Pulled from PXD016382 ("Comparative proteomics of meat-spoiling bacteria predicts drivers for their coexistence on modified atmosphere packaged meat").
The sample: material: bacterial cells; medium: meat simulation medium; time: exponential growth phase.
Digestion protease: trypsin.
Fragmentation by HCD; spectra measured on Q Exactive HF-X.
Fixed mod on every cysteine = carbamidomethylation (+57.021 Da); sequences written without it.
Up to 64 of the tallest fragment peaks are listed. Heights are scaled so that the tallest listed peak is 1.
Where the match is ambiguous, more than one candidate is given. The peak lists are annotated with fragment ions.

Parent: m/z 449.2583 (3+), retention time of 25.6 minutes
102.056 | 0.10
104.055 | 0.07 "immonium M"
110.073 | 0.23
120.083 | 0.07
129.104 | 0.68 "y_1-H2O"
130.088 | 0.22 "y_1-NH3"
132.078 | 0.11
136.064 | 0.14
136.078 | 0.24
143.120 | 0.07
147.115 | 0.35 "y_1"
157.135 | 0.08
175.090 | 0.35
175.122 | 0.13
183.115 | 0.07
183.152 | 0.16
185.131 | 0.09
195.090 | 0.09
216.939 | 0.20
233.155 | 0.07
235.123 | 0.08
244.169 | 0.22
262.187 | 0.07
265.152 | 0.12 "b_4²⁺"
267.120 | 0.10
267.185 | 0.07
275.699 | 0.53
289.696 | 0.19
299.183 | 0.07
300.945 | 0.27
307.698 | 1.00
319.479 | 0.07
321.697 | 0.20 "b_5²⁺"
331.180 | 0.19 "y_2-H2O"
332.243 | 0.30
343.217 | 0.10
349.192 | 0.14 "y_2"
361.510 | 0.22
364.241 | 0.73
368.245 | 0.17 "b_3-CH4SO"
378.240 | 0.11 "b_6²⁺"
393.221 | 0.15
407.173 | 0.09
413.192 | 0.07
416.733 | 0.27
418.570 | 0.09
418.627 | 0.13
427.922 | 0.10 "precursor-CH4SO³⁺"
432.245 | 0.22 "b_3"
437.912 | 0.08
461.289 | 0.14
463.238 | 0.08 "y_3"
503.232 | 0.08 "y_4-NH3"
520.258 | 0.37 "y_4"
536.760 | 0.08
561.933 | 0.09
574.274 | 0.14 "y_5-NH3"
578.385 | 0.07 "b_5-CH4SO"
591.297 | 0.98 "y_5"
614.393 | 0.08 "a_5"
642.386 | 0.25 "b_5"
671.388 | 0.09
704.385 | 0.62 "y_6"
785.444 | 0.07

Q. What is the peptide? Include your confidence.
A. M(+15.99)RKPIIAGNW(+15.99)K (90%)

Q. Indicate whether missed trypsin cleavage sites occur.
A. 1 missed: after R2.

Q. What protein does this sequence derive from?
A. Triosephosphate isomerase (tpiA, A0A2R7ZY68, Carnobacterium divergens), residues 1 to 11 (not unique: other genes encoding it, 2).

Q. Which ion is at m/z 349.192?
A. Ion y_2 is the peak at m/z 349.192: the last 2 residues (WK), charge 1+.

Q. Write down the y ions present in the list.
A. y1, y2, y3, y4, y5 and y6.